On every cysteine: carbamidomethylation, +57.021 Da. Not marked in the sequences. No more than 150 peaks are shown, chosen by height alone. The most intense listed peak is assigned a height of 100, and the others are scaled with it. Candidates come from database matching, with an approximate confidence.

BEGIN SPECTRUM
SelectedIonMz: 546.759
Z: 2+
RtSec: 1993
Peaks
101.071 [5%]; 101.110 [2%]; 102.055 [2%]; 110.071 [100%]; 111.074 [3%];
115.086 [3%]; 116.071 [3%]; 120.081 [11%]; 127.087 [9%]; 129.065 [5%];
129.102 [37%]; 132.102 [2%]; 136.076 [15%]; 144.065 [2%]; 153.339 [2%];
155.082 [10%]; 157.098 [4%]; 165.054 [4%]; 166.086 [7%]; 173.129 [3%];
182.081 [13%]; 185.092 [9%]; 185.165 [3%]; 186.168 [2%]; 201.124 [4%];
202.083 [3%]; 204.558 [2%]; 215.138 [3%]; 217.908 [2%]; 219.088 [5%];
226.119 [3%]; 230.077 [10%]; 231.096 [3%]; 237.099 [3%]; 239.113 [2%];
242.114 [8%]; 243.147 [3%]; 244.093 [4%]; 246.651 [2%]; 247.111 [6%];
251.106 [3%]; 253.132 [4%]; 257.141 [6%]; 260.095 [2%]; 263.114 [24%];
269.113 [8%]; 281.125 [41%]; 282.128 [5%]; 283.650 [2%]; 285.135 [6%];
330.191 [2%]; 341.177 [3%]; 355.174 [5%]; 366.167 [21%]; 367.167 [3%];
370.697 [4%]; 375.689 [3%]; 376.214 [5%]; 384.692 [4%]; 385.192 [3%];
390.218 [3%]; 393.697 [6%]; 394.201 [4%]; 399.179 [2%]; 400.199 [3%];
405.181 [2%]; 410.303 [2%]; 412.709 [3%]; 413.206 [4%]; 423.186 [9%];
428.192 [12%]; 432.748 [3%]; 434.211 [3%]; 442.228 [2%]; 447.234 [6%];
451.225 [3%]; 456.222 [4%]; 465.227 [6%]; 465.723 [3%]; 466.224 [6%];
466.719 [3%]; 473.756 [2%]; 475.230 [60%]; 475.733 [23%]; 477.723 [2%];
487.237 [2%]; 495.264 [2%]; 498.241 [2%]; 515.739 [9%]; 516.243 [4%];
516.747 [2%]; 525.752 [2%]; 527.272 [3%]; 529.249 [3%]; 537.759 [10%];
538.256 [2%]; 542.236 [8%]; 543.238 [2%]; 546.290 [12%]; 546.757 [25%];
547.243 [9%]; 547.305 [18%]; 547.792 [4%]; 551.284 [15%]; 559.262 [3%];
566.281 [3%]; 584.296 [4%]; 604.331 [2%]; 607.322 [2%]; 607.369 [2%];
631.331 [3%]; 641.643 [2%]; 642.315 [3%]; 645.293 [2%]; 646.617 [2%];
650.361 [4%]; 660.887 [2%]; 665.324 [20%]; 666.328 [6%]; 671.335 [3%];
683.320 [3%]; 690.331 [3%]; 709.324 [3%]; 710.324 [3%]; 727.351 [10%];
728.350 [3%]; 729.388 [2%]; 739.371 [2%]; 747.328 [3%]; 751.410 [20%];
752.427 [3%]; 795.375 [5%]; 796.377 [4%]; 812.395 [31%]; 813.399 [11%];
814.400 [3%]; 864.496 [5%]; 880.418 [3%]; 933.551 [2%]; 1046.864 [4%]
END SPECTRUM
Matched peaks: 110.071 is imm H, 111.074 is imm H isotope, 116.071 is a1, 120.081 is imm F, 127.087 is int. GP-CO, 136.076 is imm Y, 144.065 is b1, 155.082 is int. GP, 157.098 is int. PS-CO, 182.081 is y1, 185.092 is int. PS, 242.114 is int. GPS, 243.147 is int. NK, 251.106 is y2-H2O, 253.132 is a2, 257.141 is int. HF-CO, 263.114 is b2-H2O, 269.113 is y2, 281.125 is b2, 282.128 is b2 isotope, 285.135 is int. HF, 355.174 is b6-H2O^2+, 366.167 is y3, 367.167 is y3 isotope, 399.179 is int. HFN, 400.199 is a3, 405.181 is y4-H2O, 412.709 is b7^2+, 423.186 is y4, 428.192 is b3, 447.234 is int. FNKG, 456.222 is b8^2+, 466.224 is y8-H2O^2+, 466.719 is y8-NH3^2+, 475.230 is y8^2+, 475.733 is y8^2+ isotope, 527.272 is int. HFNK, 537.759 is prec-H2O^2+, 538.256 is prec-H2O^2+ isotope, 542.236 is b4, 543.238 is b4 isotope, 546.757 is prec^2+, 551.284 is y5, 665.324 is y6, 666.328 is y6 isotope, 727.351 is b6, 728.350 is b6 isotope, 795.375 is y7-NH3, 796.377 is y7-NH3 isotope, 812.395 is y7, 813.399 is y7 isotope, 814.400 is y7 2nd isotope
What it could be:
1. (ac)-THFNKGPSY | firm
Molecular formula: C50H69N13O15
Share of listed intensity explained: 63%
Bond coverage: 8 of 8
Protein's organism: Homo sapiens
Measured neutral mass: 1091.503 Da
Residues whose order the peaks leave open: none

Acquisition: The sample was sourced from Homo sapiens. Fragmented by HCD.